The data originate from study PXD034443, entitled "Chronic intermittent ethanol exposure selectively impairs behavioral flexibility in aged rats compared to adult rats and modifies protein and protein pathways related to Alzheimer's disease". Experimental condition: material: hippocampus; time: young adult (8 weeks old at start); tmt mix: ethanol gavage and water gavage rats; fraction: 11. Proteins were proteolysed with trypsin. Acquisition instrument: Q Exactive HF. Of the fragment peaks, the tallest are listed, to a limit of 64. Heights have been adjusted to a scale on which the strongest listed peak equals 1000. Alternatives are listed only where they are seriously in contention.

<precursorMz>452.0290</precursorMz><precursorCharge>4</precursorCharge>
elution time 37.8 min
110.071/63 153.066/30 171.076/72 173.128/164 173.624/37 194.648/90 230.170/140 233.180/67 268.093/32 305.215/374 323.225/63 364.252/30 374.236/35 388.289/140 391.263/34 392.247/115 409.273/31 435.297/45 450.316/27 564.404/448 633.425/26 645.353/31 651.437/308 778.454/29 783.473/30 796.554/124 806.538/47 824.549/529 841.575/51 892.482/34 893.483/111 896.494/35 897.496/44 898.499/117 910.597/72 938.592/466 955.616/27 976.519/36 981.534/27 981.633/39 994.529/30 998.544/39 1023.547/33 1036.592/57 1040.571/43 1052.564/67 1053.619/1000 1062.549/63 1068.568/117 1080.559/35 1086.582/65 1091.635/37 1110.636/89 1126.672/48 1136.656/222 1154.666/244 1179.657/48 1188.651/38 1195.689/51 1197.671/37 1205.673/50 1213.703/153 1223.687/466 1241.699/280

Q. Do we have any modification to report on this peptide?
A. Yes, namely a TMTpro tag on the N-terminus, a TMTpro tag on K2 and a TMTpro tag on K8.

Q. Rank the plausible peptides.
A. (+304.21)-SK(+304.21)NDTSLK(+304.21)
Confidence: firm

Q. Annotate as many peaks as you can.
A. 305.215 -> cleaved tag; 364.252 -> a1+; 392.247 -> b1+; 564.404 -> y2+; 633.425 -> y3-H2O+; 651.437 -> y3+; 796.554 -> a2+; 806.538 -> b2-H2O+; 824.549 -> b2+; 910.597 -> a3+; 938.592 -> b3+; 1036.592 -> b4-NH3+; 1053.619 -> b4+; 1126.672 -> a5+; 1136.656 -> b5-H2O+; 1154.666 -> b5+; 1213.703 -> a6+; 1223.687 -> b6-H2O+; 1241.699 -> b6+